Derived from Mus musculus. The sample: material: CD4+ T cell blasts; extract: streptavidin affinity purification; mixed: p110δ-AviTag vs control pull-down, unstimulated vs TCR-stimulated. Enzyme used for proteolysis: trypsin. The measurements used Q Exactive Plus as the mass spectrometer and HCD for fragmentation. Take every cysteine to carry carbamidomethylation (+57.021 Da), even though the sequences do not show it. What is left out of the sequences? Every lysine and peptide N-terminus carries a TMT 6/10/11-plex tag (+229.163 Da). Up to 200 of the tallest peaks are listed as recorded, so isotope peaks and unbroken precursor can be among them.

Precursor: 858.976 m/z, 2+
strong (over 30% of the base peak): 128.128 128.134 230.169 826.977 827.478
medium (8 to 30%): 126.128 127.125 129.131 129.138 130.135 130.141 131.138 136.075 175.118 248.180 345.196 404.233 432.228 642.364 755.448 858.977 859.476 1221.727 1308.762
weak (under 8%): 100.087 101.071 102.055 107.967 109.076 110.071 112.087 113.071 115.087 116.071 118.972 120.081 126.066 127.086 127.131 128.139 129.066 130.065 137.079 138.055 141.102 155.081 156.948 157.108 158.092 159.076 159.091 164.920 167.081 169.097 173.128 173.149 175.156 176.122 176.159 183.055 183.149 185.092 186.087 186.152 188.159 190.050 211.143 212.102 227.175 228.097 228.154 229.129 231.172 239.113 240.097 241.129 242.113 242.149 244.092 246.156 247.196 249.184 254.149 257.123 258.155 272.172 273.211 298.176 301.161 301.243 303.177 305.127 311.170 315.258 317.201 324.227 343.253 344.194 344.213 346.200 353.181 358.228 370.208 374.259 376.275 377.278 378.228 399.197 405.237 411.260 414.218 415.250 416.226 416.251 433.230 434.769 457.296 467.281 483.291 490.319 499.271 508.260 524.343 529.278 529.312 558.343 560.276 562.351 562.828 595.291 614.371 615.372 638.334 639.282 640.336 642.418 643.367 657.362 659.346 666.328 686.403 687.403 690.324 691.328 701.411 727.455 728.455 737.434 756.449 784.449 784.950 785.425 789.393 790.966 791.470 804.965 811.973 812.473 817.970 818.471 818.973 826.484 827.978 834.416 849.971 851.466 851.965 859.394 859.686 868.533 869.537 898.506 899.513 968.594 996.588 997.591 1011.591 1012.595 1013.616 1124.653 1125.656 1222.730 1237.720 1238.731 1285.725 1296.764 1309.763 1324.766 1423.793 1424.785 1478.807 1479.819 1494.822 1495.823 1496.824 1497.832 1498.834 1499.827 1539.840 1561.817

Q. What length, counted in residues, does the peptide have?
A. Length: 13 residues.

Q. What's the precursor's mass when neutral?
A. M = (m/z − 1.00728) × 2 = 1715.937 Da.

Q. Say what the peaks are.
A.
ion	m/z
y_1 +R	175.118
y_11	1285.725
b_1 +D	345.196
b_2 +S	432.228
b_3 +P	529.278
b_4 +L	642.364
b_5 +L	755.448
b_6 +L	868.533
b_7 +Q	996.588
b_8 +Q	1124.653
b_9 +I	1237.720
b_10 +S	1324.766
y_1-H2O	157.108
y_1-NH3	158.092
y_2-CH4SO	258.155
y_2-NH3	305.127
y_4-CH4SO	416.226
y_6-CH4SO	657.362
y_7-CH4SO	785.425
y_8-CH4SO	898.506
y_9-CH4SO	1011.591
y_11-CH4SO	1221.727
y_12-CH4SO	1308.762
b_2-H2O	414.218
b_5-H2O	737.434
a_1	317.201
a_2	404.233
a_4	614.371
a_5	727.455
a_7	968.594
a_10	1296.764
prec-CH4SO++	826.977
prec-H2O++	849.971
prec++	858.977
int SPL	298.176
int PLL	324.227
int LQQ	370.208
int SPLL	411.260
int LLQQ	483.291
imm Q	101.071
imm R-NH3	112.087
tag ion	230.169
reporter ion	126.128
reporter ion	127.125
reporter ion	127.131
reporter ion	128.128
reporter ion	128.134
reporter ion	128.139
reporter ion	129.131
reporter ion	129.138
reporter ion	130.135
reporter ion	130.141
reporter ion	131.138
y_1 iso1	176.122
tag ion iso1	231.172
b_1 iso1	346.200
a_2 iso1	405.237
b_2 iso1	433.230
a_4 iso1	615.372
b_4 iso1	643.367
a_5 iso1	728.455
b_5 iso1	756.449
prec-CH4SO++ iso1	827.478
prec-CH4SO++ iso2	827.978
prec++ iso1	859.476
b_6 iso1	869.537
y_8-CH4SO iso1	899.513
b_7 iso1	997.591
y_9-CH4SO iso1	1012.595
b_8 iso1	1125.656
y_11-CH4SO iso1	1222.730
b_9 iso1	1238.731
y_12-CH4SO iso1	1309.763

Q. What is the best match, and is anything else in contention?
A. DSPLLLQQISAM(+15.99)R
Certainty: 98%
Next best: none